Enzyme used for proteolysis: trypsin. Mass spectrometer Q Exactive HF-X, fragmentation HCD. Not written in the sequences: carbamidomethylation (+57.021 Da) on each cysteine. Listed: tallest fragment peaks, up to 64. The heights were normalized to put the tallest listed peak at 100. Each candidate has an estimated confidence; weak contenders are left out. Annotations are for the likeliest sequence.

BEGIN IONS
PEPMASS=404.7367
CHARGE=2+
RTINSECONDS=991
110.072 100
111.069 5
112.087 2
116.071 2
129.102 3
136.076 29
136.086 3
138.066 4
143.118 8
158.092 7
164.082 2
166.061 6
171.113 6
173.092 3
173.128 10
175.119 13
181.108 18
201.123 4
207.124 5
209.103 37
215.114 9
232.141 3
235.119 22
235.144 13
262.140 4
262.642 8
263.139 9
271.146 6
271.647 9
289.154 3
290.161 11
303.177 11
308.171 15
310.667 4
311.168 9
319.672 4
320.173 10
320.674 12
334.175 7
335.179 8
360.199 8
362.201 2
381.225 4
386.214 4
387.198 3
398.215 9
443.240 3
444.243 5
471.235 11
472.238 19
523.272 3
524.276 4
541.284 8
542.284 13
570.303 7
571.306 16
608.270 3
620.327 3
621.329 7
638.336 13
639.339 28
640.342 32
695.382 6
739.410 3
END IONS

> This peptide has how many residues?
It contains 7 residues.

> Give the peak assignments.
110.072: immonium H
129.102: y(1)-H2O
173.128: a(2)
201.123: b(2)
381.225: y(3)
695.382: y(6)

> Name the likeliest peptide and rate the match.
  LSINPHK	85%
  anything else	15%
Likely also present: HAVYVPHTAGR, 3+, precursor 403.22. Ions: y(1) 175.119, b(2) 209.103, y(2) 232.141, y(3) 303.177, b(3) 308.171, b(4) 471.235, y(5) 541.284, b(5) 570.303, y(6) 638.336